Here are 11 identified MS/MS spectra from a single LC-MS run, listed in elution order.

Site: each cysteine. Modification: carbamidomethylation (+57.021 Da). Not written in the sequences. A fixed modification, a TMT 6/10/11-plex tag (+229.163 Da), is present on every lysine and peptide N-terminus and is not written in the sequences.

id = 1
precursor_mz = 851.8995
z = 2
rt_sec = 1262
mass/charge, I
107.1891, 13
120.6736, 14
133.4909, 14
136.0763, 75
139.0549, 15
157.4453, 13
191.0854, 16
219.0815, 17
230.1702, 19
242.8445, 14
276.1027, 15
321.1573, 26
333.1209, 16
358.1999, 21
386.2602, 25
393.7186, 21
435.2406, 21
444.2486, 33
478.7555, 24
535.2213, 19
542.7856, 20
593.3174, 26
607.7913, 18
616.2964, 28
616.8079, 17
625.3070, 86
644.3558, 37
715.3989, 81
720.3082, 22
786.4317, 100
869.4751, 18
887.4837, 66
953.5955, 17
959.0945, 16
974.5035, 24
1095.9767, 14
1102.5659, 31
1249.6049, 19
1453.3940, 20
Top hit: GVGSNAATSQM(ox)AGGYS
P(correct): 99%
Competing matches: none
Modified residues: oxidation on M11 | Mass error: +0.8 ppm | Matched intensity: 51% | Order taken from the database: G1-V2, G3-N5, A12-S16
Annotated peaks: 386.2602 is b2 | 644.3558 is b5 | 715.3989 is b6 | 786.4317 is b7 | 887.4837 is b8 | 974.5035 is b9 | 1102.5659 is b10 | 1249.6049 is b11 | 869.4751 is b8-H2O | 191.0854 is M(ox)A-CO internal | 219.0815 is M(ox)A internal | 276.1027 is QM(ox) internal | 333.1209 is M(ox)AGG internal | 136.0763 is immonium Y | 230.1702 is whole tag

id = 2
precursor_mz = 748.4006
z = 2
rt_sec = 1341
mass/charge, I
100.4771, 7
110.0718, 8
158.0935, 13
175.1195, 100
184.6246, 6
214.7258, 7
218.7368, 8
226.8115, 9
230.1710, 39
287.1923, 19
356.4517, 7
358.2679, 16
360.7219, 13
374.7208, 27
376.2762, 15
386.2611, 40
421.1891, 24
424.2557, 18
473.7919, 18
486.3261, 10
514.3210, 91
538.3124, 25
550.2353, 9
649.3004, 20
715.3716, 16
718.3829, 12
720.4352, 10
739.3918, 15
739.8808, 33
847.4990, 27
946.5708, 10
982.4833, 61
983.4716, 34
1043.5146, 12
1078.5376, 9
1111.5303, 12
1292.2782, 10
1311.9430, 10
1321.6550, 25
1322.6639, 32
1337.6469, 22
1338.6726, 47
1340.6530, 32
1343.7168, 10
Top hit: GVQPHVVEMDR
P(correct): 99%
Competing matches: none
Modified residues: only the fixed ones | Mass error: +3.4 ppm | Matched intensity: 63% | Order taken from the database: P4-H5, M9-D10
Annotated peaks: 175.1195 is y1 | 421.1891 is y3 | 550.2353 is y4 | 649.3004 is y5 | 982.4833 is y8 | 287.1923 is b1 | 386.2611 is b2 | 514.3210 is b3 | 374.7208 is b5 2+ | 847.4990 is b6 | 424.2557 is b6 2+ | 946.5708 is b7 | 473.7919 is b7 2+ | 538.3124 is b8 2+ | 158.0935 is y1-NH3 | 358.2679 is a2 | 486.3261 is a3 | 739.3918 is parent-H2O 2+ | 739.8808 is parent-NH3 2+ | 110.0718 is immonium H | 230.1710 is whole tag

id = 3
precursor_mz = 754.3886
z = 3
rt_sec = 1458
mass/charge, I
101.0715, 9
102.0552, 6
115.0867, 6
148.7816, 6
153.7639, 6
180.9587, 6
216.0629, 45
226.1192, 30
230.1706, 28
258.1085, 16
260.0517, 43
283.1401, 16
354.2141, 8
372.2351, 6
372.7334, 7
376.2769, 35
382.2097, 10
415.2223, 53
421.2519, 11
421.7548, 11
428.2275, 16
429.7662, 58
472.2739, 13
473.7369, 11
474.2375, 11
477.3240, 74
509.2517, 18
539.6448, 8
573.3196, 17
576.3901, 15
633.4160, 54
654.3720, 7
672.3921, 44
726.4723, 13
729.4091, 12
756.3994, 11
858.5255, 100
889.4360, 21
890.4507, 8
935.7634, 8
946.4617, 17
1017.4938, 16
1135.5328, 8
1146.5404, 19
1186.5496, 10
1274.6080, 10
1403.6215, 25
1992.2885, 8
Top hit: QNTVGCGAEGAEPQGVTK
P(correct): 99%
Competing matches: none
Modified residues: only the fixed ones | Mass error: -3.7 ppm | Matched intensity: 71% | Order taken from the database: Q1-N2, G10-A11, P13-Q14
Annotated peaks: 376.2769 is y1 | 477.3240 is y2 | 576.3901 is y3 | 633.4160 is y4 | 858.5255 is y6 | 429.7662 is y6 2+ | 472.2739 is b2 | 573.3196 is b3 | 672.3921 is b4 | 729.4091 is b5 | 889.4360 is b6 | 946.4617 is b7 | 1017.4938 is b8 | 1146.5404 is b9 | 1274.6080 is b11 | 1403.6215 is b12 | 372.2351 is y5-H2O 2+ | 372.7334 is y5-NH3 2+ | 421.2519 is y6-NH3 2+ | 654.3720 is b4-H2O | 1186.5496 is b10-NH3 | 226.1192 is PQ internal | 258.1085 is GAE internal | 283.1401 is PQG internal | 382.2097 is PQGV internal | 101.0715 is immonium Q | 102.0552 is immonium E | 230.1706 is whole tag | 421.7548 is y6-NH3 2+ iso1

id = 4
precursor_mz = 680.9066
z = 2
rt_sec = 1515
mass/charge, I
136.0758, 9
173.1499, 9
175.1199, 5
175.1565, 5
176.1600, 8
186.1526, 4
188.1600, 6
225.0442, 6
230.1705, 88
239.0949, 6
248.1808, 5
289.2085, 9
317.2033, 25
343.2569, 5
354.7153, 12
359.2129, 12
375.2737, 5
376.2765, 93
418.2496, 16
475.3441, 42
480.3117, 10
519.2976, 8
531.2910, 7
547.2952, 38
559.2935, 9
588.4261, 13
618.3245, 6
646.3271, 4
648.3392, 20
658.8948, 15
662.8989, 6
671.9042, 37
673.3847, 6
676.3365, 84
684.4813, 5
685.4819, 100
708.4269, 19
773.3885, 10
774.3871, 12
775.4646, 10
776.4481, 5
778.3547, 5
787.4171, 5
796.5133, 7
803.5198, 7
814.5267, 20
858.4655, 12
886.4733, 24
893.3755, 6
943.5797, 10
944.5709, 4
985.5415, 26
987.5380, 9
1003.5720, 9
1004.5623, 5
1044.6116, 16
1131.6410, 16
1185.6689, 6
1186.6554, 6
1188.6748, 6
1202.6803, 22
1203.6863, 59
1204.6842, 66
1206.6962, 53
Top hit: STEEPIVK
P(correct): 99%
Competing matches: none
Modified residues: only the fixed ones | Mass error: -2.1 ppm | Matched intensity: 57% | Order taken from the database: none
Annotated peaks: 376.2765 is y1 | 475.3441 is y2 | 588.4261 is y3 | 685.4819 is y4 | 814.5267 is y5 | 1044.6116 is y7 | 317.2033 is b1 | 418.2496 is b2 | 547.2952 is b3 | 676.3365 is b4 | 773.3885 is b5 | 886.4733 is b6 | 985.5415 is b7 | 796.5133 is y5-H2O | 289.2085 is a1 | 519.2976 is a3 | 648.3392 is a4 | 671.9042 is parent-H2O 2+ | 230.1705 is whole tag

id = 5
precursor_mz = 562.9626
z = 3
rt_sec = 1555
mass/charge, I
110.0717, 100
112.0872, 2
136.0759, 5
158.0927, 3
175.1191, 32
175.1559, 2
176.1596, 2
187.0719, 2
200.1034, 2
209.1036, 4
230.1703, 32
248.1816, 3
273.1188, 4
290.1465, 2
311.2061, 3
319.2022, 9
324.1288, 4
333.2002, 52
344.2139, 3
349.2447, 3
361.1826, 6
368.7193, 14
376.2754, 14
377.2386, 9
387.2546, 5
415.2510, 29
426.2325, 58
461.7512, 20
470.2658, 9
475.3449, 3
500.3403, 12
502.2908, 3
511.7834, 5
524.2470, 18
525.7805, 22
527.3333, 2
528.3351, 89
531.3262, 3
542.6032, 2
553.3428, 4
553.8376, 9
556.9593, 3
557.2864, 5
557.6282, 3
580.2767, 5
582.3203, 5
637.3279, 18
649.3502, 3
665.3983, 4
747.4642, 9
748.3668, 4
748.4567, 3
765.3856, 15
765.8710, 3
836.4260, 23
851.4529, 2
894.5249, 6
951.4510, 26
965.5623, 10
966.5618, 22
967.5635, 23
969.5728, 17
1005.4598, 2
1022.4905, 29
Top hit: GGALHADAQLYADR
P(correct): 99%
Competing matches: none
Modified residues: only the fixed ones | Mass error: -1.7 ppm | Matched intensity: 78% | Order taken from the database: G1-G2
Annotated peaks: 175.1191 is y1 | 290.1465 is y2 | 361.1826 is y3 | 524.2470 is y4 | 637.3279 is y5 | 765.3856 is y6 | 836.4260 is y7 | 951.4510 is y8 | 1022.4905 is y9 | 580.2767 is y10 2+ | 344.2139 is b2 | 415.2510 is b3 | 528.3351 is b4 | 665.3983 is b5 | 333.2002 is b5 2+ | 368.7193 is b6 2+ | 851.4529 is b7 | 426.2325 is b7 2+ | 461.7512 is b8 2+ | 525.7805 is b9 2+ | 582.3203 is b10 2+ | 158.0927 is y1-NH3 | 273.1188 is y2-NH3 | 748.3668 is y6-NH3 | 1005.4598 is y9-NH3 | 387.2546 is a3 | 500.3403 is a4 | 556.9593 is parent-H2O 3+ | 557.2864 is parent-NH3 3+ | 187.0719 is AD internal | 200.1034 is AQ internal | 209.1036 is HA internal | 324.1288 is HAD internal | 110.0717 is immonium H | 112.0872 is immonium R-NH3 | 136.0759 is immonium Y | 230.1703 is whole tag

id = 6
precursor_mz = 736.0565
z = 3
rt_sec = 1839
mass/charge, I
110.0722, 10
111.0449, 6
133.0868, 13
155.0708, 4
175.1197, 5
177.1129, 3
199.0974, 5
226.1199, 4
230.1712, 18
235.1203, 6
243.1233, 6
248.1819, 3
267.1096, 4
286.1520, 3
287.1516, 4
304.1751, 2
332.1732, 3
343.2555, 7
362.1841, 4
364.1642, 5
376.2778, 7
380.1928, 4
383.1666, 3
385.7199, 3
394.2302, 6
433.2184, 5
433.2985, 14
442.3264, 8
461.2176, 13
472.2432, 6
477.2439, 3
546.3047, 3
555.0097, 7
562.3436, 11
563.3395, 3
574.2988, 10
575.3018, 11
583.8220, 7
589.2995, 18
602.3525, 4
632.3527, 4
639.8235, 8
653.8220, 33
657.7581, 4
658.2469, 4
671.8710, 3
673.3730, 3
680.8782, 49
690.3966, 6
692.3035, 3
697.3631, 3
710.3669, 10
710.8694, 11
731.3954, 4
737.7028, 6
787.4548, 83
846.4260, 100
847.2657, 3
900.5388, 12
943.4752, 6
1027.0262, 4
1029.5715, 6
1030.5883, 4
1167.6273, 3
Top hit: LVCEDPPHELPQEGK
P(correct): 99%
Competing matches: none
Modified residues: only the fixed ones | Mass error: -1.3 ppm | Matched intensity: 81% | Order taken from the database: none
Annotated peaks: 376.2778 is y1 | 433.2985 is y2 | 562.3436 is y3 | 690.3966 is y4 | 787.4548 is y5 | 394.2302 is y5 2+ | 900.5388 is y6 | 1029.5715 is y7 | 583.8220 is y8 2+ | 632.3527 is y9 2+ | 680.8782 is y10 2+ | 343.2555 is b1 | 442.3264 is b2 | 602.3525 is b3 | 731.3954 is b4 | 846.4260 is b5 | 943.4752 is b6 | 589.2995 is b8 2+ | 653.8220 is b9 2+ | 710.3669 is b10 2+ | 673.3730 is y4-NH3 | 385.7199 is y5-NH3 2+ | 575.3018 is y8-NH3 2+ | 671.8710 is y10-H2O 2+ | 226.1199 is PQ internal | 235.1203 is PH internal | 267.1096 is HE internal | 332.1732 is PPH internal | 362.1841 is HEL-H2O internal | 364.1642 is PHE internal | 380.1928 is HEL internal | 461.2176 is PPHE internal | 477.2439 is PHEL internal | 574.2988 is PPHEL internal | 110.0722 is immonium H | 230.1712 is whole tag | 710.8694 is b10 2+ iso1

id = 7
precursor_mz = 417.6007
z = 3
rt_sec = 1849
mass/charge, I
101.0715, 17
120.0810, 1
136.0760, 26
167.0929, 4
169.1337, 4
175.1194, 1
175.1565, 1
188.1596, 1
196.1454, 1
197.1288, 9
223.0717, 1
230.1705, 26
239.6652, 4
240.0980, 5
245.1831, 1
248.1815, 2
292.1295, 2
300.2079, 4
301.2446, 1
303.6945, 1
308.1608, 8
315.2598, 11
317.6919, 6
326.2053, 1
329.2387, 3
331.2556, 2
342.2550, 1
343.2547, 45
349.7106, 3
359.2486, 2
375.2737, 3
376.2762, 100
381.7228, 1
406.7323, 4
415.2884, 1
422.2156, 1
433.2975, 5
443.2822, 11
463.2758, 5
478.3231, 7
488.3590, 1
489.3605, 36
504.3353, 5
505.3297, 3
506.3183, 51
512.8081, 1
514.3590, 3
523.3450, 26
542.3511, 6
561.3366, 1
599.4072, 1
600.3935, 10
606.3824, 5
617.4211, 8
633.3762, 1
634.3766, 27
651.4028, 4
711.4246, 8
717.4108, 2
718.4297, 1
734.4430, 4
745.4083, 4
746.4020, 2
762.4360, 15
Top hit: LYGAQIK
P(correct): 95%
Competing matches: none
Modified residues: only the fixed ones | Mass error: +0.2 ppm | Matched intensity: 71% | Order taken from the database: G3-A4
Annotated peaks: 376.2762 is y1 | 489.3605 is y2 | 245.1831 is y2 2+ | 617.4211 is y3 | 343.2547 is b1 | 506.3183 is b2 | 634.3766 is b4 | 762.4360 is b5 | 359.2486 is y1-NH3 | 599.4072 is y3-H2O | 600.3935 is y3-NH3 | 745.4083 is b5-NH3 | 315.2598 is a1 | 478.3231 is a2 | 606.3824 is a4 | 734.4430 is a5 | 292.1295 is YGA internal | 101.0715 is immonium Q | 136.0760 is immonium Y | 230.1705 is whole tag

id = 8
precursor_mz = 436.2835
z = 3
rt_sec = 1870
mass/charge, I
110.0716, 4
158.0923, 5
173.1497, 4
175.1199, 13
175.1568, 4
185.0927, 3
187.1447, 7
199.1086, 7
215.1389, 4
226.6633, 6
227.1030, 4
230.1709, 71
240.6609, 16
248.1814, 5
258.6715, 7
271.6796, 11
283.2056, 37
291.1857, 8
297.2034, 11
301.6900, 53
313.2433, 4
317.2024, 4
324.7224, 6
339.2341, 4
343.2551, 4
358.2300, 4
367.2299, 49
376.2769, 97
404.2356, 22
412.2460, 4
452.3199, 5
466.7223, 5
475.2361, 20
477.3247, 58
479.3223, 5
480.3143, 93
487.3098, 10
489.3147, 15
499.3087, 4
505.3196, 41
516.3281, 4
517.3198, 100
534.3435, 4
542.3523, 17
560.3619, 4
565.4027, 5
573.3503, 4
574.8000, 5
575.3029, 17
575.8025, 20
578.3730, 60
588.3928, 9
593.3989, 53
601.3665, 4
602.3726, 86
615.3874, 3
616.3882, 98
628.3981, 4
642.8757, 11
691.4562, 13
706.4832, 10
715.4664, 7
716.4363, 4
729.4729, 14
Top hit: SSLVITTK
P(correct): 99%
Competing matches: none
Modified residues: only the fixed ones | Mass error: +1.0 ppm | Matched intensity: 44% | Order taken from the database: none
Annotated peaks: 376.2769 is y1 | 477.3247 is y2 | 578.3730 is y3 | 691.4562 is y4 | 317.2024 is b1 | 404.2356 is b2 | 517.3198 is b3 | 616.3882 is b4 | 729.4729 is b5 | 560.3619 is y3-H2O | 487.3098 is y7-NH3 2+ | 499.3087 is b3-H2O | 588.3928 is a4 | 230.1709 is whole tag

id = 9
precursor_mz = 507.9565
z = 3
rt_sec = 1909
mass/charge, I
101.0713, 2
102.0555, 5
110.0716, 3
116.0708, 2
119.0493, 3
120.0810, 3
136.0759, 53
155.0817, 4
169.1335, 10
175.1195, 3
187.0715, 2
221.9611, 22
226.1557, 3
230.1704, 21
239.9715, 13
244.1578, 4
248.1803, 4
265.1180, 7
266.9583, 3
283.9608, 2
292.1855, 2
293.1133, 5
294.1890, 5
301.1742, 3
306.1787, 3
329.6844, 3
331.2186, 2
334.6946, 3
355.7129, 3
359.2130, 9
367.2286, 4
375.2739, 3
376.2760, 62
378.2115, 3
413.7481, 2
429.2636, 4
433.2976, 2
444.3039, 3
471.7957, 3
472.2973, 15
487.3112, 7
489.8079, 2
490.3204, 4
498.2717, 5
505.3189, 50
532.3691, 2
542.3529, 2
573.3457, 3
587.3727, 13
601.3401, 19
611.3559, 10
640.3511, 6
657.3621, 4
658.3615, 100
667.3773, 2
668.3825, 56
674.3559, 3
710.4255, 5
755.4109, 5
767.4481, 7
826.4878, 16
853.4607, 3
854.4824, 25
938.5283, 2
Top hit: ELEGPVYEK
P(correct): 99%
Competing matches: none
Modified residues: only the fixed ones | Mass error: -1.0 ppm | Matched intensity: 74% | Order taken from the database: none
Annotated peaks: 376.2760 is y1 | 505.3189 is y2 | 668.3825 is y3 | 334.6946 is y3 2+ | 767.4481 is y4 | 359.2130 is b1 | 472.2973 is b2 | 601.3401 is b3 | 658.3615 is b4 | 755.4109 is b5 | 854.4824 is b6 | 487.3112 is y2-H2O | 244.1578 is y2-H2O 2+ | 640.3511 is b4-H2O | 331.2186 is a1 | 444.3039 is a2 | 573.3457 is a3 | 826.4878 is a6 | 155.0817 is GP internal | 187.0715 is EG internal | 265.1180 is YE-CO internal | 293.1133 is YE internal | 102.0555 is immonium E | 136.0759 is immonium Y | 230.1704 is whole tag

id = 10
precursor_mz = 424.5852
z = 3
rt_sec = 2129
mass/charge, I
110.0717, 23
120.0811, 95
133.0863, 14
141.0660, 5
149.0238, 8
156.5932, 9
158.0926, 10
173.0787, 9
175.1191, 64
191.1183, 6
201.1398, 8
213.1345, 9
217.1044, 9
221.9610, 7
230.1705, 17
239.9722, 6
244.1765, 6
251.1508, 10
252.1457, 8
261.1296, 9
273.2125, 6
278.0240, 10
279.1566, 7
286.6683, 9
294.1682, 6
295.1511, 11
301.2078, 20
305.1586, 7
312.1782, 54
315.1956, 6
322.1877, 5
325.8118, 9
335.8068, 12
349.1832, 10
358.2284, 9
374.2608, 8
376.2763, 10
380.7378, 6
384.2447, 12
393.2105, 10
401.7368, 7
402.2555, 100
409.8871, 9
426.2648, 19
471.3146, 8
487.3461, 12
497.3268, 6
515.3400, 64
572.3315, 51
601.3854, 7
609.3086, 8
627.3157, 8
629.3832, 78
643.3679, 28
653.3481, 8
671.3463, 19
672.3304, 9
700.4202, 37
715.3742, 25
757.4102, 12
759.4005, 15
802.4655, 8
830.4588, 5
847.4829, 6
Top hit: ATLNAFLHR
P(correct): 99%
Competing matches: none
Modified residues: only the fixed ones | Mass error: -0.9 ppm | Matched intensity: 70% | Order taken from the database: none
Annotated peaks: 175.1191 is y1 | 312.1782 is y2 | 156.5932 is y2 2+ | 213.1345 is y3 2+ | 572.3315 is y4 | 286.6683 is y4 2+ | 643.3679 is y5 | 322.1877 is y5 2+ | 757.4102 is y6 | 301.2078 is b1 | 402.2555 is b2 | 515.3400 is b3 | 629.3832 is b4 | 700.4202 is b5 | 847.4829 is b6 | 158.0926 is y1-NH3 | 294.1682 is y2-H2O | 295.1511 is y2-NH3 | 384.2447 is b2-H2O | 497.3268 is b3-H2O | 830.4588 is b6-NH3 | 273.2125 is a1 | 374.2608 is a2 | 487.3461 is a3 | 601.3854 is a4 | 251.1508 is LH internal | 110.0717 is immonium H | 120.0811 is immonium F | 230.1705 is whole tag

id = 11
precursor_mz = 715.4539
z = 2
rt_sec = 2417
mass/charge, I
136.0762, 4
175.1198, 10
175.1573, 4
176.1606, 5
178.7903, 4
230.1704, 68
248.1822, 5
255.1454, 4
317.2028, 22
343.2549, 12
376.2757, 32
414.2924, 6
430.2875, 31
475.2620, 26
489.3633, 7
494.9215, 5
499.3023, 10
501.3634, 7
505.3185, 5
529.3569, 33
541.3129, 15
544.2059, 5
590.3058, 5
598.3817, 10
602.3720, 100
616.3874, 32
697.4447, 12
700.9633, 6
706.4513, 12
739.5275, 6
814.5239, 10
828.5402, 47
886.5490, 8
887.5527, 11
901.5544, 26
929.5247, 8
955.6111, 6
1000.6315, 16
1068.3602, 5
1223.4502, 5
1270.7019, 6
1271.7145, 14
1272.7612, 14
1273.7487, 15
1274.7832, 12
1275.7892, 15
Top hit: SLVSVLPEK
P(correct): 99%
Competing matches: none
Modified residues: only the fixed ones | Mass error: -1.8 ppm | Matched intensity: 64% | Order taken from the database: V5-L6
Annotated peaks: 376.2757 is y1 | 505.3185 is y2 | 602.3720 is y3 | 814.5239 is y5 | 901.5544 is y6 | 1000.6315 is y7 | 317.2028 is b1 | 430.2875 is b2 | 529.3569 is b3 | 616.3874 is b4 | 828.5402 is b6 | 598.3817 is b4-H2O | 697.4447 is b5-H2O | 501.3634 is a3 | 706.4513 is parent-H2O 2+ | 230.1704 is whole tag

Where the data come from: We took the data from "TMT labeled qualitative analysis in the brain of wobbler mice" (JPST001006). The sample analysed here came from Mus musculus. Brain proteins digested, TMT-labelled, pooled, high-pH reversed-phase fractionated; LC-MS/MS on Q Exactive. Sample conditions: material: brain; tmt mix: wobbler and wild type; fraction: 5. Proteolytic enzyme: trypsin. For these measurements the instrument was Q Exactive.